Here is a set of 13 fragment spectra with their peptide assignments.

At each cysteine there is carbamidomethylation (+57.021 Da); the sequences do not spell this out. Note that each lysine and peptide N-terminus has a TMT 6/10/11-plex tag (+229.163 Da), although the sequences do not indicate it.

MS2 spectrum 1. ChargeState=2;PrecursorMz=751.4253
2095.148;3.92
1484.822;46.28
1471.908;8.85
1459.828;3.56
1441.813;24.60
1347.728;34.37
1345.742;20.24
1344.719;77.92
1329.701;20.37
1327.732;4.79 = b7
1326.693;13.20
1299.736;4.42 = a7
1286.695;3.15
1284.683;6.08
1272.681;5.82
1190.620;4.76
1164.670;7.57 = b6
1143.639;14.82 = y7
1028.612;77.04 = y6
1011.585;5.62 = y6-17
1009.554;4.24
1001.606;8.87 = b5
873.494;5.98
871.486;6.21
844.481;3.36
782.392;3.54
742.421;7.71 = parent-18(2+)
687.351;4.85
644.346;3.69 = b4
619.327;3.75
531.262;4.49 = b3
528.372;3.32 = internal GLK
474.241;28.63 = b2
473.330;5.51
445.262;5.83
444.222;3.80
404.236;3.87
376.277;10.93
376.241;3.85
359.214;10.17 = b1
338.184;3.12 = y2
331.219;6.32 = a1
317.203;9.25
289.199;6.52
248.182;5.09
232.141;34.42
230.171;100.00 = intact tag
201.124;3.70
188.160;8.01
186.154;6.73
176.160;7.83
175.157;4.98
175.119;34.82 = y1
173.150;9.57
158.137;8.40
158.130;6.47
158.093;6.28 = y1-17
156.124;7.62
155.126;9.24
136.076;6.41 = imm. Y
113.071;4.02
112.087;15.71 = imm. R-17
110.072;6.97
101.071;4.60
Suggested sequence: EDGLKYYR
Confidence: very strong
Formula: C63[13C]8H110N14[15N]2O19; Protein: Pyruvate dehydrogenase E1 component subunit alpha, somatic form, mitochondrial (PDHA1, P08559); Organism: Homo sapiens

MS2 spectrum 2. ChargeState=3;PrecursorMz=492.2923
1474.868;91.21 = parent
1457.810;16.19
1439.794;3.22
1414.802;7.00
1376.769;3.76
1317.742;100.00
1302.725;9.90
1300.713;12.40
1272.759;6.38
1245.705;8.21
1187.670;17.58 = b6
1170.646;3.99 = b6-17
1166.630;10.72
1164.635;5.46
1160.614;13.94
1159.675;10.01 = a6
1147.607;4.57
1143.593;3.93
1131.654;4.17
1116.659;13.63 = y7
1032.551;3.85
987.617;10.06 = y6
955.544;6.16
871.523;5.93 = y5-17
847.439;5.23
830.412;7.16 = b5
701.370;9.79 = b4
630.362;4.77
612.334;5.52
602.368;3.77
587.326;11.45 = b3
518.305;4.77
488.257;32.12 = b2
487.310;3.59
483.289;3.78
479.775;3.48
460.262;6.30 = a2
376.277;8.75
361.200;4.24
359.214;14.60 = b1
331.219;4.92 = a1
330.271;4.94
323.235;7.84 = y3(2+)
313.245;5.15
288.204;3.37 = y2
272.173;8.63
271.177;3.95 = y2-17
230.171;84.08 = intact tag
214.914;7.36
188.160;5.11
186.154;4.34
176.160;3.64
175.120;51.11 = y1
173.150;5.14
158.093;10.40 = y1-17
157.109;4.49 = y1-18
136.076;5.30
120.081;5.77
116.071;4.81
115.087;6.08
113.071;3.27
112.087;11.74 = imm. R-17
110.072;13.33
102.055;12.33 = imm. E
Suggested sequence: EEVNEKLR
Confidence: very strong
Formula: C58[13C]8H113N15[15N]2O20

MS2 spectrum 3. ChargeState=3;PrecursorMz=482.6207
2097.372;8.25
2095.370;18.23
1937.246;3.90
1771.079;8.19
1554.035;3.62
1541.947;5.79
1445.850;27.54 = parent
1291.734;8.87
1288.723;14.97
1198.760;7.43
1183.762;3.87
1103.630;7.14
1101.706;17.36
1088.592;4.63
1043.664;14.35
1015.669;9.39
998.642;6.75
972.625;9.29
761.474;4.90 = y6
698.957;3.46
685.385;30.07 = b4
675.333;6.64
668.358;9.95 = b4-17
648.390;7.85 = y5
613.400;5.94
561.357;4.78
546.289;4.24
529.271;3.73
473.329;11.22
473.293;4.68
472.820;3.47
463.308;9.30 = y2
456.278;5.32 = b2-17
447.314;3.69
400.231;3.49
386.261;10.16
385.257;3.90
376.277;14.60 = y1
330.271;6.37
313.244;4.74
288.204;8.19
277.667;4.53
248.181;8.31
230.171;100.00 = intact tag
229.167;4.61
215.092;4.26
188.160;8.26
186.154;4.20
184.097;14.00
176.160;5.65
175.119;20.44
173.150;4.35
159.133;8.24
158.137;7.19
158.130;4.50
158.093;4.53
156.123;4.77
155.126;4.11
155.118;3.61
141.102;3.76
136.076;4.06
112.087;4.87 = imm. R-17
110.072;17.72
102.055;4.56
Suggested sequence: SRPDLGGASK
Confidence: strong
Formula: C56[13C]8H110N16[15N]2O19; Protein: Lysine-specific demethylase 6B (KDM6B, O15054); Organism: Homo sapiens

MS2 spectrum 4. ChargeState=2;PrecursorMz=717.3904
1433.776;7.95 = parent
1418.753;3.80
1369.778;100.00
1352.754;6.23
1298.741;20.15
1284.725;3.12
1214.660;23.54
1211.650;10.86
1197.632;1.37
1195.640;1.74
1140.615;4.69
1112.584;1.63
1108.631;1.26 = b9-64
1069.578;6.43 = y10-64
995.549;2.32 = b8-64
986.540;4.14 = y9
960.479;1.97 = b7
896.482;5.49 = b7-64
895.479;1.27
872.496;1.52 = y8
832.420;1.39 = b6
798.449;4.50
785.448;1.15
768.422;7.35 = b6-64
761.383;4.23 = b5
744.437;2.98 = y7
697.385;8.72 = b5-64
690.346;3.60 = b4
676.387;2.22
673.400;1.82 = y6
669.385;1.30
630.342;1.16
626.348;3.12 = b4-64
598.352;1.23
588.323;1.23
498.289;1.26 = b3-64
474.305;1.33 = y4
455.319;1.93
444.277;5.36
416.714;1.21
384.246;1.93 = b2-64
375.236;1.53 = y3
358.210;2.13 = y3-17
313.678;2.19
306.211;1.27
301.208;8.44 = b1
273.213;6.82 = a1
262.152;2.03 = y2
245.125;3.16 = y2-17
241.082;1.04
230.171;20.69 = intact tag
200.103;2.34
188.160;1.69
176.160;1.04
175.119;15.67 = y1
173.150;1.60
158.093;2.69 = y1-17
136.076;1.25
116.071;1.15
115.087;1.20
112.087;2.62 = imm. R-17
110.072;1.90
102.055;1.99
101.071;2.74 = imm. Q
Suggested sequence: AM(+15.99)NQAAQVLSR
Confidence: very strong
Formula: C56[13C]4H105N18[15N]O19S; Protein: Pleckstrin homology domain-containing family A member 7 (PLEKHA7, Q6IQ23); Organism: Homo sapiens

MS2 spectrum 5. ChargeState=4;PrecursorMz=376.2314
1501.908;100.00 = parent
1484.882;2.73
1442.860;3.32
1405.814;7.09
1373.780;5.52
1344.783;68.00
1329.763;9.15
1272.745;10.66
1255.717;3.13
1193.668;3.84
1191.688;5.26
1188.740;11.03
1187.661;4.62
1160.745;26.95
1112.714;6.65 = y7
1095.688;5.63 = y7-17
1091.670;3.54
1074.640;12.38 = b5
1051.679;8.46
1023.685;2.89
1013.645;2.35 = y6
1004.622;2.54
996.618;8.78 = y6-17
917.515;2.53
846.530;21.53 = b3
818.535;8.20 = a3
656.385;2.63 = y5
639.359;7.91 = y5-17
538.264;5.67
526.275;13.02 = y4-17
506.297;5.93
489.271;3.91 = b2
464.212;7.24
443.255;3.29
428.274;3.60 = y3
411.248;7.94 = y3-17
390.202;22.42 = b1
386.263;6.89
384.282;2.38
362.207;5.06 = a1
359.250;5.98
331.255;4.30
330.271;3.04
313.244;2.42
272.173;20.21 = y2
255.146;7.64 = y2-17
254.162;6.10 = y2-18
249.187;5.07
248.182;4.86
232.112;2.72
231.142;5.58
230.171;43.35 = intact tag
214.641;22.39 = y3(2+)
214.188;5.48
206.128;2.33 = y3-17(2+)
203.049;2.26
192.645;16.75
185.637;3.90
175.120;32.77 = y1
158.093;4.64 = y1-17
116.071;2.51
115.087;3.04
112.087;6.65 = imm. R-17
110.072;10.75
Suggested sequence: CVKLDRPR
Confidence: very strong
Formula: C59[13C]8H118N18[15N]2O16S

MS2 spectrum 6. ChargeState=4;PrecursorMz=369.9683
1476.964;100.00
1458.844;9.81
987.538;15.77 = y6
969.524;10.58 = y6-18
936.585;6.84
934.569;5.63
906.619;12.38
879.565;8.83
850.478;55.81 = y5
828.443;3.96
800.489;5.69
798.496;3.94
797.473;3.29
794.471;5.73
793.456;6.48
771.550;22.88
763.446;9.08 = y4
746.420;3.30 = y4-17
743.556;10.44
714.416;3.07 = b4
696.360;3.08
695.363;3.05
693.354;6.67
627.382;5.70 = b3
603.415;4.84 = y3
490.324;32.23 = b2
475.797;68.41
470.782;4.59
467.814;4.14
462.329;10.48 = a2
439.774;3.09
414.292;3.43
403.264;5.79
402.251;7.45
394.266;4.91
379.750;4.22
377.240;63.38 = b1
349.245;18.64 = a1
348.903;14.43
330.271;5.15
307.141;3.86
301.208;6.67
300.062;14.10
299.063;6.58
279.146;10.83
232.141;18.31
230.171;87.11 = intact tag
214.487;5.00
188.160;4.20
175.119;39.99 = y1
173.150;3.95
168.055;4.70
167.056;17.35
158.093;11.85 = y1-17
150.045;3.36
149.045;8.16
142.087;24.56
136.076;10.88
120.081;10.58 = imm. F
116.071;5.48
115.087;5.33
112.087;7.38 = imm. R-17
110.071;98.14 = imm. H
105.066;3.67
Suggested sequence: FIHSCAKR
Confidence: very strong
Formula: C60[13C]8H111N17[15N]2O15S; Protein: Glucosamine 6-phosphate N-acetyltransferase (GNPNAT1, Q96EK6); Organism: Homo sapiens

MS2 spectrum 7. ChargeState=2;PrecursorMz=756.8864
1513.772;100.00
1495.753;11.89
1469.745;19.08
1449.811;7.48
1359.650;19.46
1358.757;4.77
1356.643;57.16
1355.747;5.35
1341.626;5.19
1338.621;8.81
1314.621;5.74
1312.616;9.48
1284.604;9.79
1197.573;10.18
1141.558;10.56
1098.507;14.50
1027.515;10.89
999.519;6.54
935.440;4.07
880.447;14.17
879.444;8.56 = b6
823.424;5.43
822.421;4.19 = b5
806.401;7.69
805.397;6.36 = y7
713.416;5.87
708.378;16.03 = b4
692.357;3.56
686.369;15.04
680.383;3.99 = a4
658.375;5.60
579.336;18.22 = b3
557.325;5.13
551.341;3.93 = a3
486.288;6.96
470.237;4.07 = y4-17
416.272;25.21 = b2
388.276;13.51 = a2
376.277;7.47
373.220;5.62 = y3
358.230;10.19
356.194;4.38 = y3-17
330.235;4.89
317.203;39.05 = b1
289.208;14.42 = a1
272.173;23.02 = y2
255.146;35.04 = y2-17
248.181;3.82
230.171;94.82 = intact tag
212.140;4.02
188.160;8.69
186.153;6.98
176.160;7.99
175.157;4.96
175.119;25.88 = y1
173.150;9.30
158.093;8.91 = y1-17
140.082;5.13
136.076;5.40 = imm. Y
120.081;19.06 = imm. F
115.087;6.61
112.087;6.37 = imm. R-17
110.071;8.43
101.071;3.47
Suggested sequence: SVYENGFNTPR
Confidence: very strong
Formula: C64[13C]4H102N17[15N]O21; Protein: Peroxidasin homolog (PXDN, Q92626); Organism: Homo sapiens

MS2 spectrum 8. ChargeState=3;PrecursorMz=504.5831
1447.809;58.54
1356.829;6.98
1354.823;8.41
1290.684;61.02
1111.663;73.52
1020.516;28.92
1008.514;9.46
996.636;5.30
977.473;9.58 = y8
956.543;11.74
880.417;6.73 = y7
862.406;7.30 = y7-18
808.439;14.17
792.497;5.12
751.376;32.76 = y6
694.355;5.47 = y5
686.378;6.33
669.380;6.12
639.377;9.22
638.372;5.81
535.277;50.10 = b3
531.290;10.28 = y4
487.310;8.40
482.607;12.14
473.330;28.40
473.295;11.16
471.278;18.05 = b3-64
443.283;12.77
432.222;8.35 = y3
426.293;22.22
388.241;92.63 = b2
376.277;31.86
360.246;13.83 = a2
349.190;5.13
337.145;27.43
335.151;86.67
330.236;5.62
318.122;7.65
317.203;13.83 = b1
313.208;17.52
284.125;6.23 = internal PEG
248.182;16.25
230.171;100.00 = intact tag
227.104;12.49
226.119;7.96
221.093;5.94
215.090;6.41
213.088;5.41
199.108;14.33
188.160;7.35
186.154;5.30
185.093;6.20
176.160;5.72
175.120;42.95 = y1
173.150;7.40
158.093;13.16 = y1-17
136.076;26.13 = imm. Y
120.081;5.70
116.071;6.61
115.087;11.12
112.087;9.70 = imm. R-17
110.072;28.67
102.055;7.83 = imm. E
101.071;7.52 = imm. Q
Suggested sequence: SAM(+15.99)PEGYVQER
Confidence: very strong
Formula: C61[13C]4H103N16[15N]O22S; Protein: Green fluorescent protein (GFP, P42212); Organism: Aequorea victoria

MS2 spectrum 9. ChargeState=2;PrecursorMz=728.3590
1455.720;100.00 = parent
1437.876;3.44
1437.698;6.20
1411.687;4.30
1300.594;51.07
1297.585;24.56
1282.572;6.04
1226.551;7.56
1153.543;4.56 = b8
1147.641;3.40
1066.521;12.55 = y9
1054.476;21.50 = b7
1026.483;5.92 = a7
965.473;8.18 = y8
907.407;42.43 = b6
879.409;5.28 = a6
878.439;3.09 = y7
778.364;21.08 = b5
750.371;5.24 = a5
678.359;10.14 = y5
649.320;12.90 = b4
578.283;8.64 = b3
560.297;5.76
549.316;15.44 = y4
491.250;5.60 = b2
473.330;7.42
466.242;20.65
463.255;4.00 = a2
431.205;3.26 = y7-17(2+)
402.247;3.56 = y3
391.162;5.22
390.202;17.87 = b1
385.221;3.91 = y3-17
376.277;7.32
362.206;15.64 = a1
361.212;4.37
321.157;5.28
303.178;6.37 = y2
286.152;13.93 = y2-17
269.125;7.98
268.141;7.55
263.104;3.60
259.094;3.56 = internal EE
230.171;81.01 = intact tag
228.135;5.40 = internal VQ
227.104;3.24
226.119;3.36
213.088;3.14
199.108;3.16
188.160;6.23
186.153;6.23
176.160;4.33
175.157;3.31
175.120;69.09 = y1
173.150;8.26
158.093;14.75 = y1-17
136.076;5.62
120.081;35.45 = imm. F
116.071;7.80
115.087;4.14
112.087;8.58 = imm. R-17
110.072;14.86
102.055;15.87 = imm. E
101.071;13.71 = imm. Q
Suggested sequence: CTSAEEFVQR
Confidence: very strong
Formula: C58[13C]4H99N16[15N]O21S; Protein: Pre-mRNA-splicing factor ATP-dependent RNA helicase DHX16 (DHX16, O60231); Organism: Homo sapiens

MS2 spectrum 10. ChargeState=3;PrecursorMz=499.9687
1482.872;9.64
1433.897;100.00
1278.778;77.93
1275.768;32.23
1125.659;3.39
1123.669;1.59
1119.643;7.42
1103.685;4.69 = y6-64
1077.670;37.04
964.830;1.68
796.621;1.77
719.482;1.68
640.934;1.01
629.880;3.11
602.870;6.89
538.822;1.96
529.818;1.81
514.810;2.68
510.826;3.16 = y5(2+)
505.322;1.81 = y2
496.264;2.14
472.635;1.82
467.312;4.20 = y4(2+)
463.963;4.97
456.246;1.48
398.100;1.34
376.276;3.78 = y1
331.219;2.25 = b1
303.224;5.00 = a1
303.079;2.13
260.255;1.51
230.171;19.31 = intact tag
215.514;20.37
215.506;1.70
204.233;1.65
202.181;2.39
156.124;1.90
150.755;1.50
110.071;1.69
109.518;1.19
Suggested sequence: TM(+15.99)SAKEK
Confidence: strong
Formula: C56[13C]12H119N12[15N]3O19S

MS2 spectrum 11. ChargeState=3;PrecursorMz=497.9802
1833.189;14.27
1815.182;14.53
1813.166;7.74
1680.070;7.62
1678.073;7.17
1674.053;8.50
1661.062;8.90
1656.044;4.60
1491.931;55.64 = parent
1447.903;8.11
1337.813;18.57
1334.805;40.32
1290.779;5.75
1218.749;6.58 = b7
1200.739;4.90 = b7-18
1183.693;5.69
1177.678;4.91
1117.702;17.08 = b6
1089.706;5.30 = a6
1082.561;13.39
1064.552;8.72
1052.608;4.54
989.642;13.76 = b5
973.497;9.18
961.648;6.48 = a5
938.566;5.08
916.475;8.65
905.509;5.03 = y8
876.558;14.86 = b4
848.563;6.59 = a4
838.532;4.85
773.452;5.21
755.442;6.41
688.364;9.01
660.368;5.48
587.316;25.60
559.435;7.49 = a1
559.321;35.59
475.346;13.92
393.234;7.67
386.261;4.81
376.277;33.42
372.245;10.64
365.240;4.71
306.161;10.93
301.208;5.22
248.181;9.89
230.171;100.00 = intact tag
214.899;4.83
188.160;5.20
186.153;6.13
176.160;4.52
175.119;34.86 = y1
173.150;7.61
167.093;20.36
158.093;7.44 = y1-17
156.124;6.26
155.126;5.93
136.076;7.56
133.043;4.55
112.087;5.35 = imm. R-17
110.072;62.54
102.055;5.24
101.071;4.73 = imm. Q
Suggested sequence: KTSTLQTVR
Confidence: strong
Formula: C59[13C]8H120N16[15N]2O19; Protein: NOP protein chaperone 1 (NOPCHAP1, Q8N5I9); Organism: Homo sapiens

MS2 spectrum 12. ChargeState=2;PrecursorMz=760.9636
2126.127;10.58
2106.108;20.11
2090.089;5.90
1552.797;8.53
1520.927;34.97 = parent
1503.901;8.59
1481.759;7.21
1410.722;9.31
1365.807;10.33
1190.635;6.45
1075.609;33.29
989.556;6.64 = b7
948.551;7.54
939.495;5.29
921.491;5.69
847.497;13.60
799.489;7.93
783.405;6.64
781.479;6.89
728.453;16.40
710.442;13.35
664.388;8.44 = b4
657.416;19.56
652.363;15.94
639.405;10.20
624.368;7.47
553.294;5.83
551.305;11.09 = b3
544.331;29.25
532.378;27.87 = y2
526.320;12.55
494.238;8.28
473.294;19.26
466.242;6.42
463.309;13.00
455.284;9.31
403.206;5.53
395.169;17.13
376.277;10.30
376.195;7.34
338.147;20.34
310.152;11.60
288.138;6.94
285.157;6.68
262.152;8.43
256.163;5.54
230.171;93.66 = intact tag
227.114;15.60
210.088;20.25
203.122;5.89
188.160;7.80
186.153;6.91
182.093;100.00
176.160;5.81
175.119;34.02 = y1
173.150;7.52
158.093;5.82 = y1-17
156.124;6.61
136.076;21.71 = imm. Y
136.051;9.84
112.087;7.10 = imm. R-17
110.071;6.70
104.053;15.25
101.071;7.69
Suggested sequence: GYTIPLDKR
Confidence: strong
Formula: C64[13C]8H119N15[15N]2O18; Protein: SNW domain-containing protein 1 (SNW1, Q13573); Organism: Homo sapiens

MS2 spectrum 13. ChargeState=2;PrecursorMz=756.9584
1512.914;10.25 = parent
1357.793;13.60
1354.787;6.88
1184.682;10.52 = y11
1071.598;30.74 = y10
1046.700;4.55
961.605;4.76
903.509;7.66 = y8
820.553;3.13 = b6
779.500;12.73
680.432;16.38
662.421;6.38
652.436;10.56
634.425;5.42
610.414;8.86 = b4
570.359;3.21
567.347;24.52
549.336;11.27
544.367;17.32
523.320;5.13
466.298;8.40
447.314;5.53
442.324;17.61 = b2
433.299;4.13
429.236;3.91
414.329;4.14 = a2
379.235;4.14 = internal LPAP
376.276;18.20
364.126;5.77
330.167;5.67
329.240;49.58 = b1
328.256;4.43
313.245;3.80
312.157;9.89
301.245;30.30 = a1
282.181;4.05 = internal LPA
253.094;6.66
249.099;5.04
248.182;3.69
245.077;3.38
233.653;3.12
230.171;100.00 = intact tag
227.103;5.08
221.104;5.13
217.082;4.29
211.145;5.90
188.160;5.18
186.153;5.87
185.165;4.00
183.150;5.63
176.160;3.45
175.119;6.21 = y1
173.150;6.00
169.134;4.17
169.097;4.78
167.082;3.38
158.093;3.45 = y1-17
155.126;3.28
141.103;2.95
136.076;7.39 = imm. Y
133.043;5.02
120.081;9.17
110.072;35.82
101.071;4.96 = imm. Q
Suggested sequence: VLPAPILQYGGR
Confidence: strong
Formula: C68[13C]4H118N17[15N]O17; Protein: Protein argonaute-1 (AGO1, Q9UL18); Organism: Homo sapiens

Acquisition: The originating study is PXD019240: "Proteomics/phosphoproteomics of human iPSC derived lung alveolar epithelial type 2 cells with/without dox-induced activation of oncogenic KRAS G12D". Organism of origin: Homo sapiens. Protein digestion was performed with trypsin. The measurements were made on Q Exactive HF-X. The peak lists were processed by MaxQuant, which moves fragments of known charge to their 1+ m/z.